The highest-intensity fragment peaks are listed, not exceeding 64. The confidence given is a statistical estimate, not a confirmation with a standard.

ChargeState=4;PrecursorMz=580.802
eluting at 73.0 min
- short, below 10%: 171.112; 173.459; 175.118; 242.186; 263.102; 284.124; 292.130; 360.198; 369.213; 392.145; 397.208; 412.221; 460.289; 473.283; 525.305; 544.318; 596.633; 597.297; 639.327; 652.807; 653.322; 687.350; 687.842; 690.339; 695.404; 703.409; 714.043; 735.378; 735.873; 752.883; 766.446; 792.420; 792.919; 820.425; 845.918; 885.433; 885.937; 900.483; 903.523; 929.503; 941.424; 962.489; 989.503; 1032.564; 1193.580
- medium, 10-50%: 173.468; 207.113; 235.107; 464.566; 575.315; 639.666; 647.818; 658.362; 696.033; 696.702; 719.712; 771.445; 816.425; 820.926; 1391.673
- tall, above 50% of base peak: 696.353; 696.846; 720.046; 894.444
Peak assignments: {"175.118": "y1 +R", "460.289": "y4 +TIA", "575.315": "y5 +D", "703.409": "y6 +K", "903.523": "y8 +SL", "1032.564": "y9 +E", "1193.580": "y10 +C[Carboxymethyl]", "597.297": "y10(2+)", "647.818": "y11(2+) +T", "1391.673": "y12 +P", "696.353": "y12(2+)", "464.566": "y12(3+)", "752.883": "y13(2+) +L", "845.918": "y15(2+) +GE", "894.444": "y16(2+) +P", "596.633": "y16(3+)", "639.327": "y17(3+) +K", "696.033": "y19(3+) +GL", "719.712": "y20(3+) +A", "235.107": "b2 +YA", "292.130": "b3 +G", "816.425": "b8", "929.503": "b9 +L", "885.433": "y16-18(2+)", "885.937": "y16-17(2+)", "207.113": "a2", "171.112": "int(GL)", "242.186": "int(LK)", "284.124": "int(PGE)", "397.208": "int(PGEL)", "412.221": "int(KPGE)", "639.666": "y17(3+)+i", "720.046": "y20(3+)+i"}
Top candidate: YAGLKPGELPTC[Carboxymethyl]ESLKDTIAR
Confidence: 0.99
Also possible: n/a
Mods: carboxymethylation on C12
Formula: C101H166N26O34S
Calculated monoisotopic mass: 2319.1780 Da
Residues the ladder does not order: G7-E8, S14-L15, T18-A20
Probably co-isolated: DFELNALNAR [z=2] - b2 263.102, y3 360.198, b3 392.145, y4 473.283, y5 544.318, y6 658.362, y7 771.445, y8 900.483

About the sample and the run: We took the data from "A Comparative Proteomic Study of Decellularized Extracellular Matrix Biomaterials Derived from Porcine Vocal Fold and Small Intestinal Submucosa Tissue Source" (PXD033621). Derived from Sus scrofa. Recorded for this sample: material: vocal fold; treatment: decellularized. The peptides come from proteins digested with trypsin. Acquired on Orbitrap Fusion.